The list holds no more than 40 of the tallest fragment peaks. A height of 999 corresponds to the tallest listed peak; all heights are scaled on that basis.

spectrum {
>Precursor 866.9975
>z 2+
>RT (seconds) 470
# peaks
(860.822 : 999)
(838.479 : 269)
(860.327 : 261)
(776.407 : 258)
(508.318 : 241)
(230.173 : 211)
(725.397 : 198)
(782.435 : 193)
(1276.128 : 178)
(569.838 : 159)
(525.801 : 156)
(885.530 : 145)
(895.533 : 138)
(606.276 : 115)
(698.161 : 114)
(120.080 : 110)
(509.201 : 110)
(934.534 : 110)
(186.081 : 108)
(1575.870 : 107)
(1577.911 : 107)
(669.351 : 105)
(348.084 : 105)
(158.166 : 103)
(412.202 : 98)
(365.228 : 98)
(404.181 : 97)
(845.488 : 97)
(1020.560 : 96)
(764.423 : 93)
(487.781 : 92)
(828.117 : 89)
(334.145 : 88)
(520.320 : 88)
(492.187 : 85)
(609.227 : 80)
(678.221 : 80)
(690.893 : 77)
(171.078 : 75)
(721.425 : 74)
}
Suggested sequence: (tmtpro)-YSNILLNC(cam)K(tmtpro)
How sure: very high, 98%
Other contenders: none
Precursor error: -2.0 ppm; Explained intensity: 18%; Bonds covered: 4 of 8; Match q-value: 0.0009; Protein: Sacsin (SACS, Q9NZJ4); Residues: 3196-3204; Organism: Homo sapiens; Neutral mass: 1731.980 Da; Residues the ladder does not order: Y1-N3, N7-K9
Peak identities: y4 838.479, y3 725.397, b4 782.435, b5 895.533, y5-17 934.534, b3 669.351, b4-18 764.423

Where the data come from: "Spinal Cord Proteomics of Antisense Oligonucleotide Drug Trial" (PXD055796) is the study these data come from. Species of origin: Homo sapiens. Sample details: run type: fraction series; material: spinal cord tissue; extract: high-pH reversed-phase peptide fraction; fraction: 25. The protease here was trypsin. Spectra from Orbitrap Astral, fragmentation method HCD.